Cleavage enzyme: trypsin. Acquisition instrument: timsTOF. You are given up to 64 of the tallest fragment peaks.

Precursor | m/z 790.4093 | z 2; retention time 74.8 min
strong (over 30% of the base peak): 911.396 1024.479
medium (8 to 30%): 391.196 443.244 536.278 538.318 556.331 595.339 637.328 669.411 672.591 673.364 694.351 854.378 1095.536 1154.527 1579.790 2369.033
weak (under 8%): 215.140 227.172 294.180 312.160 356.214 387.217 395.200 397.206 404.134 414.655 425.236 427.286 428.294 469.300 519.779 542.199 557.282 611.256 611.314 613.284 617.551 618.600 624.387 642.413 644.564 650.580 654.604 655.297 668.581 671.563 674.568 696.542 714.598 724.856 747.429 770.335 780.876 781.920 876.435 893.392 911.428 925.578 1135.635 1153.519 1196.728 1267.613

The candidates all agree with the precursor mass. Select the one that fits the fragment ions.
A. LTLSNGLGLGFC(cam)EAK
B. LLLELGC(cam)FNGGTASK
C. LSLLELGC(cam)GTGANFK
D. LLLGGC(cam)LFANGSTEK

C: LSLLELGC(cam)GTGANFK.

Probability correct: 99%
Fragment annotation:
227.172	int LL
294.180	y2
356.214	int LLE
391.196	y3-NH3
427.286	b4
443.244	int SLLE
469.300	int LLEL
536.278	y5
538.318	b5-H2O
556.331	b5
637.328	y6
669.411	b6
694.351	y7
724.856	y14-H2O^2
854.378	y8
893.392	y9-H2O
911.396	y9
1024.479	y10
1153.519	y11
1154.527	y11 isotope